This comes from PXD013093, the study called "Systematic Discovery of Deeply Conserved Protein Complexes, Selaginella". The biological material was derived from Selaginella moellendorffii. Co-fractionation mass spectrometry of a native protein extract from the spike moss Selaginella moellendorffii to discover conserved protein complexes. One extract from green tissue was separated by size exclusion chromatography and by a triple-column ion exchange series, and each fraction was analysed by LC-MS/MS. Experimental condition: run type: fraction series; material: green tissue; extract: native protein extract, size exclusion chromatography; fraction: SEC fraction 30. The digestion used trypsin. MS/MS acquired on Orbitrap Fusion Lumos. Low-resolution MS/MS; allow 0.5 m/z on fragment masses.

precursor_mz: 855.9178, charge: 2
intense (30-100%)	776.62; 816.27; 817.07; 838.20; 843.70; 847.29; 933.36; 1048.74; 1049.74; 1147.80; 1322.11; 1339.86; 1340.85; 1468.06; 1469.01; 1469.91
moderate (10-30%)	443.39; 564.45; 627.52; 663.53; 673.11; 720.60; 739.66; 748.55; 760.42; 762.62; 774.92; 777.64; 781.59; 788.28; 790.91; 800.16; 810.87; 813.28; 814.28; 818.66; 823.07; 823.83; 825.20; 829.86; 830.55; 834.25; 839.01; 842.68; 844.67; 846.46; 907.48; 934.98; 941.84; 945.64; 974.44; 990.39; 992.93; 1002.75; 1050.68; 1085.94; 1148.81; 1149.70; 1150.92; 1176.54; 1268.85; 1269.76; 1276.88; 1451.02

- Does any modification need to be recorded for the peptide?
  Yes. To be listed: oxidation on M9.

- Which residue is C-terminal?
  That is lysine (K).

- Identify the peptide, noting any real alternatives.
  SAYLEVDEM[Oxidation]TLAQPK
Confidence in the match: 99%

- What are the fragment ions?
  443.39 = y4 | 564.45 = b5 | 663.53 = b6 | 760.42 = b7-H2O | 847.29 = p-H2O²⁺ | 907.48 = b8 | 933.36 = y8 | 1048.74 = y9 | 1147.80 = y10 | 1148.81 = y10 13C | 1268.85 = b11 | 1269.76 = b11 13C | 1276.88 = y11 | 1339.86 = b12 | 1340.85 = b12 13C | 1468.06 = b13 | 1469.01 = b13 13C

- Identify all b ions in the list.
  b5, b6, b8, b11, b12 and b13.

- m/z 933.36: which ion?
  Ion: y8. m/z: 933.36. Corresponds to the last 8 residues (EMTLAQPK), charge 1+.

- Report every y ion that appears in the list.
  y4, y8, y9, y10 and y11.

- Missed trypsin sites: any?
  Missed cleavages: none.